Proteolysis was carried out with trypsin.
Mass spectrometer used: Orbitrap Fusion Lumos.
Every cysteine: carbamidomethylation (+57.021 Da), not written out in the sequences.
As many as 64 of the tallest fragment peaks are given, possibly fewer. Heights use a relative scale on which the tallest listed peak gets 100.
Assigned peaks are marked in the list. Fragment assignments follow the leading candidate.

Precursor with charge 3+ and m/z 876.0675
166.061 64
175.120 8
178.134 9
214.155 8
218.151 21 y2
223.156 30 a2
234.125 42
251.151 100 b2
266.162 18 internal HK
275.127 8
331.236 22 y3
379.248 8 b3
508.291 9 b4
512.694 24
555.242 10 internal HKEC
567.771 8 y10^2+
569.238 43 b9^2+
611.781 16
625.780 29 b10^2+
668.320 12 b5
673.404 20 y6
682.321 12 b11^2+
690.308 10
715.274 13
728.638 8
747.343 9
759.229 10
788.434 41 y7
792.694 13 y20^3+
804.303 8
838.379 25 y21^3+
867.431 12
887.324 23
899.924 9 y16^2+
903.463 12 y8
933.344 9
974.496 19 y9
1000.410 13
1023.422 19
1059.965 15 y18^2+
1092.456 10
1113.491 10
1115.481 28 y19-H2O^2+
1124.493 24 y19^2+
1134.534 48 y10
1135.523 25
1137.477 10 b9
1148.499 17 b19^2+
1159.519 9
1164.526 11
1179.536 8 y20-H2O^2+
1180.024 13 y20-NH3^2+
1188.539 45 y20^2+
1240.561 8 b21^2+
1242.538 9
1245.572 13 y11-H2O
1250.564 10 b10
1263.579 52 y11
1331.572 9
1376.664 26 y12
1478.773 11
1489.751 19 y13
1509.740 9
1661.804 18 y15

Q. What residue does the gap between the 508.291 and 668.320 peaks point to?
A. Observed difference: 160.029. Matching residue: cysteine (C) with carbamidomethylation. Residue mass: 160.031.

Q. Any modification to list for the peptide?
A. The answer is no.

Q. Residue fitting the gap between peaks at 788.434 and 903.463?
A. The step is 115.029; aspartate (D) has residue mass 115.027 and matches it.

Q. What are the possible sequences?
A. IHKECCHGDLLECADDRADLAK - high, 99%